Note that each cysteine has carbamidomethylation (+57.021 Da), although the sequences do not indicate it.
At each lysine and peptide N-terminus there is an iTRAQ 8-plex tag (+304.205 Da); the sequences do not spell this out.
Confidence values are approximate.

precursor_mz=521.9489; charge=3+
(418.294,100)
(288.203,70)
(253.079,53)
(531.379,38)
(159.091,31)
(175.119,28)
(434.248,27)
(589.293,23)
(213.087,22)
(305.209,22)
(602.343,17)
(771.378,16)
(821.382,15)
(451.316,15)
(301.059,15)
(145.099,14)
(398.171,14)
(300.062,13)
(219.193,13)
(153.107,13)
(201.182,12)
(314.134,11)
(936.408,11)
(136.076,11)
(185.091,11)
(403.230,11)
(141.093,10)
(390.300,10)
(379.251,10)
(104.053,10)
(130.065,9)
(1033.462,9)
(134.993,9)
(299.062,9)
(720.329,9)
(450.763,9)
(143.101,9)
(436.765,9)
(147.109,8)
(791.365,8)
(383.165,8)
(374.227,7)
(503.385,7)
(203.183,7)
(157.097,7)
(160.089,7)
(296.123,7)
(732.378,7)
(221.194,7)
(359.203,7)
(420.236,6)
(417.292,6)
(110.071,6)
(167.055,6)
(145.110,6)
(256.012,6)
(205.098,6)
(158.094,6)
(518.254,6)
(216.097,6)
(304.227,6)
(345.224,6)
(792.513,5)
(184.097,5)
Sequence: LIPDTMADDIR
How sure: near certain
Mods: only the fixed ones | Molecular formula: C60[13C]7H114N17[15N]O22S | Calculated monoisotopic mass: 1562.8281 Da | Error: -2.1 ppm | Cleavages seen: 10 of 10 | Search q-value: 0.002 | From protein: Small ribosomal subunit protein eS1 (C7M84_002597, A0A3R7MJX1) | Taxon: Penaeus vannamei | Measured neutral mass: 1562.825 Da | Stretches of unproven order: none
What each peak is: 104.053 is Imm-M, 158.094 is y1-NH3, 175.119 is y1, 288.203 is y2, 296.123 is int(PDT-H2O), 314.134 is int(PDT), 390.300 is a1, 403.230 is y3, 418.294 is b1, 503.385 is a2, 518.254 is y4, 531.379 is b2, 589.293 is y5, 720.329 is y6, 821.382 is y7, 936.408 is y8, 1033.462 is y9

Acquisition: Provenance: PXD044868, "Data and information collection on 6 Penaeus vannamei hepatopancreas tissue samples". Source organism: Penaeus vannamei. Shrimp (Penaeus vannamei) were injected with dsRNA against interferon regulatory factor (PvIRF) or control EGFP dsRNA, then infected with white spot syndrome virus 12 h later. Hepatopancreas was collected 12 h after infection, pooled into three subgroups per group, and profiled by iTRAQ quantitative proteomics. Experimental condition: material: hepatopancreas; treatment: white spot syndrome virus infection; time: 12 h post infection. Enzymatic digestion was performed using trypsin. MS instrument: Q Exactive HF.